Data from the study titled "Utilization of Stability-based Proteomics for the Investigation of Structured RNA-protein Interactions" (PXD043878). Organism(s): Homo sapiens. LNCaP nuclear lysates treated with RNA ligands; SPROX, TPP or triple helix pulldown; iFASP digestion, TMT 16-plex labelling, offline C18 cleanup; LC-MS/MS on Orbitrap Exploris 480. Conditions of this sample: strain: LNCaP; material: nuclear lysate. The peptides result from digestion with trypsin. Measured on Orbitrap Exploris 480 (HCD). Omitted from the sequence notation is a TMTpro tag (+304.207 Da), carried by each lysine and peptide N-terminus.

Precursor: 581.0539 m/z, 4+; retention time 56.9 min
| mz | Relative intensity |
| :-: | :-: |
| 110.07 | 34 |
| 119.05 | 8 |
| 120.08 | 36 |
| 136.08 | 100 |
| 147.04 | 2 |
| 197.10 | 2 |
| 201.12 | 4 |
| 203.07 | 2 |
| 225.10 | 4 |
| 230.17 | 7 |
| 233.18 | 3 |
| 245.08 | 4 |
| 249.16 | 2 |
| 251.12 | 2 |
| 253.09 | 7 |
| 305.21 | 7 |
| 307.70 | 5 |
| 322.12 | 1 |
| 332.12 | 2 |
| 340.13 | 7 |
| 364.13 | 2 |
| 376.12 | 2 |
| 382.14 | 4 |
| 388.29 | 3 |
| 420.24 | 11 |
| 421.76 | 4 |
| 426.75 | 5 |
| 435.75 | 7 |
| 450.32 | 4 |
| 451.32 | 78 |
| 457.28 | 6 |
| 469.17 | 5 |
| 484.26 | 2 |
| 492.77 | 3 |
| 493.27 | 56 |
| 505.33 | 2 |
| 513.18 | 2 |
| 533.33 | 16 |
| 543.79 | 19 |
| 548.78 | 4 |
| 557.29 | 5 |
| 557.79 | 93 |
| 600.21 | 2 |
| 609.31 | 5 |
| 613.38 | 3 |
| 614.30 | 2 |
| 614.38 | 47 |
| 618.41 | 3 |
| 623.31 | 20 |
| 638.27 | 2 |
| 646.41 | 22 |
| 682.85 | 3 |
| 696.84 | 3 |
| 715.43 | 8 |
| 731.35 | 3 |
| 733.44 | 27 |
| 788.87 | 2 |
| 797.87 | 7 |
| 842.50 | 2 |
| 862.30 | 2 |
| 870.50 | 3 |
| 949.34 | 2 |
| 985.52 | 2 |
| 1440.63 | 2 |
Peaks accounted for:
mz,ion
451.32,y1
614.38,y2
307.70,y2(2+)
420.24,b1
533.33,b2
646.41,b3
733.44,b4
870.50,b5
435.75,b5(2+)
985.52,b6
493.27,b6(2+)
557.79,b7(2+)
623.31,b8(2+)
696.84,b9(2+)
797.87,b11(2+)
715.43,b4-18
426.75,b5-18(2+)
484.26,b6-18(2+)
548.78,b7-18(2+)
614.30,b8-18(2+)
731.35,b10-18(2+)
788.87,b11-18(2+)
505.33,a2
618.41,a3
842.50,a5
197.10,internal SH-28
201.12,internal IS
203.07,internal SD
225.10,internal SH
245.08,internal DE
253.09,internal HD
322.12,internal SHD-18
340.13,internal SHD
364.13,internal HDE-18
376.12,internal DEM
382.14,internal HDE
469.17,internal SHDE
513.18,internal HDEM
110.07,imm(H)
120.08,imm(F)
136.08,imm(Y)
305.21,intact tag
Plausible peptides: {"DLISHDEMFSDIYK": 0.99}
Formula: C92[13C]14H163N19[15N]4O32S; Intensity explained: 88%; Cleavages seen: 12 of 13; Organism: Homo sapiens; Precursor neutral mass: 2320.186 Da; Order not shown by the fragments: S10-D11